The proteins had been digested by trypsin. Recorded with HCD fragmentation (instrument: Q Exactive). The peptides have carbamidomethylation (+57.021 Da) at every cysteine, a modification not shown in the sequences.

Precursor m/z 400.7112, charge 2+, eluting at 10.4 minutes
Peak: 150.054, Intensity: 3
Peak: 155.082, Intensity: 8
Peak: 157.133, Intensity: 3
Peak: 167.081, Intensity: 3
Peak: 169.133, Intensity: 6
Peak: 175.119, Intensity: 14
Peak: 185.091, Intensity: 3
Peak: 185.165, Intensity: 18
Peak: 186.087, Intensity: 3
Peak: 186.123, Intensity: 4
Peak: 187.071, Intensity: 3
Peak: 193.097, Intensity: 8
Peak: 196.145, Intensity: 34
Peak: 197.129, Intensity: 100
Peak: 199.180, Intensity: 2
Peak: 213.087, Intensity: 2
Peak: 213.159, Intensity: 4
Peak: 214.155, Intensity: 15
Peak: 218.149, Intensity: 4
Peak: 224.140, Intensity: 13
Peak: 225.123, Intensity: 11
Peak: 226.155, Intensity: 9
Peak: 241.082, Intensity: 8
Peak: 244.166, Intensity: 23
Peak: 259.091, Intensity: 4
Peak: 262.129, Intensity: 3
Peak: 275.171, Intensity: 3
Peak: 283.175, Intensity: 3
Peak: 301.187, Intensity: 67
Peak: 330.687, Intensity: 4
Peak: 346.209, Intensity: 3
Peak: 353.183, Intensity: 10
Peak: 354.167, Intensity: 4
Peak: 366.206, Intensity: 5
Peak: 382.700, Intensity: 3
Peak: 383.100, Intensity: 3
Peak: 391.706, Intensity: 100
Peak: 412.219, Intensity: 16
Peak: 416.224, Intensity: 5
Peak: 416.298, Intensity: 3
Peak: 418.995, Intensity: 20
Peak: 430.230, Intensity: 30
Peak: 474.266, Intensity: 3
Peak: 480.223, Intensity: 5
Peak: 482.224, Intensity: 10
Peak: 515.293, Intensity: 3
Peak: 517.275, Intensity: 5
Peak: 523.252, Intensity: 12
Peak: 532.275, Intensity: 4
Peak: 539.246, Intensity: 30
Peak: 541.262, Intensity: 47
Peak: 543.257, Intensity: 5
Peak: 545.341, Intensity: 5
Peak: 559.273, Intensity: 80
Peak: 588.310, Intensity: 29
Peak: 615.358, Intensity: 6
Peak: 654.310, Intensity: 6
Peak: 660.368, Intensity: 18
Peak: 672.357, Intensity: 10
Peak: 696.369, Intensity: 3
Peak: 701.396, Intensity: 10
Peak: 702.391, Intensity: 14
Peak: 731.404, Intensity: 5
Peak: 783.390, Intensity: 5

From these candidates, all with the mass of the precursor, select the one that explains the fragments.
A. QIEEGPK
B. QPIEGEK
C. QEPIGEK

QIEEGPK, labeled A.

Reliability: 99%
Identified fragments: 155.082 int(GP); 187.071 int(EG); 214.155 a2; 224.140 b2-H2O; 225.123 b2-NH3; 226.155 y2-H2O; 241.082 int(EE-H2O); 244.166 y2; 259.091 int(EE); 283.175 y3-H2O; 301.187 y3; 353.183 b3-H2O; 354.167 b3-NH3; 391.706 precursor-H2O++; 412.219 y4-H2O; 430.230 y4; 482.224 b4-H2O; 539.246 b5-H2O; 541.262 y5-H2O; 559.273 y5; 654.310 b6; 672.357 y6